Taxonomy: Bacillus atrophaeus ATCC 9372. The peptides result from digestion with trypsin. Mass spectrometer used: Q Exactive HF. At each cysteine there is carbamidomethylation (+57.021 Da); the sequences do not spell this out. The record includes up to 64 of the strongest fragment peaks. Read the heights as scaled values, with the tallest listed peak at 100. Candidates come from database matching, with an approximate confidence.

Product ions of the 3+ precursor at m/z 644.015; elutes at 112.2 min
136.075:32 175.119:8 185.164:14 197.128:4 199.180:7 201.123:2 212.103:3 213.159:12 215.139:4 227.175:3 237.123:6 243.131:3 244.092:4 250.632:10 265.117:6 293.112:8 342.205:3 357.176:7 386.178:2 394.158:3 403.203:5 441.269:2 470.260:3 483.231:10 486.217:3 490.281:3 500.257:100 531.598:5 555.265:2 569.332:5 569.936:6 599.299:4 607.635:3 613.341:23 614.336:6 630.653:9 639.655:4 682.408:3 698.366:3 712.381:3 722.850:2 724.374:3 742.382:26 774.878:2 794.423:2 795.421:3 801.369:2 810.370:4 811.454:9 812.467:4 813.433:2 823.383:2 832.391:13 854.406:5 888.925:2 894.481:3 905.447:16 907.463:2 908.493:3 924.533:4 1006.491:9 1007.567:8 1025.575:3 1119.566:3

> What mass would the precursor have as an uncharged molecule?
1929.023 Da, where the mass equals 3 times (m/z − 1.00728).

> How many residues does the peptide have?
It has 16 residues.

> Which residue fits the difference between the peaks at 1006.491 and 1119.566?
Gap: 113.075 | Match: leucine or isoleucine (L/I) | Residue mass: 113.084

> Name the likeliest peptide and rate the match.
VLLDQLELTYEIPNNR
Match confidence: almost certain

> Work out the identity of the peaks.
175.119 -> y1 | 403.203 -> y3 | 500.257 -> y4 | 250.632 -> y4++ | 613.341 -> y5 | 742.382 -> y6 | 905.447 -> y7 | 1006.491 -> y8 | 1119.566 -> y9 | 213.159 -> b2 | 441.269 -> b4 | 569.332 -> b5 | 682.408 -> b6 | 811.454 -> b7 | 924.533 -> b8 | 1025.575 -> b9 | 386.178 -> y3-NH3 | 483.231 -> y4-NH3 | 724.374 -> y6-H2O | 907.463 -> y15-NH3++ | 794.423 -> b7-NH3 | 1007.567 -> b9-H2O | 185.164 -> a2 | 197.128 -> internal LT-H2O | 199.180 -> internal LL-CO | 212.103 -> internal PN | 215.139 -> internal LT | 227.175 -> internal LL | 237.123 -> internal TY-CO | 243.131 -> internal LE | 244.092 -> internal DQ | 265.117 -> internal TY | 293.112 -> internal YE | 357.176 -> internal LDQ | 394.158 -> internal TYE | 470.260 -> internal LLDQ | 486.217 -> internal DQLE | 136.075 -> imm(Y)

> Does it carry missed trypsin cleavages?
None present.

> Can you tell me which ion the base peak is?
m/z 500.257 = y4; the last 4 residues (PNNR), charge 1+.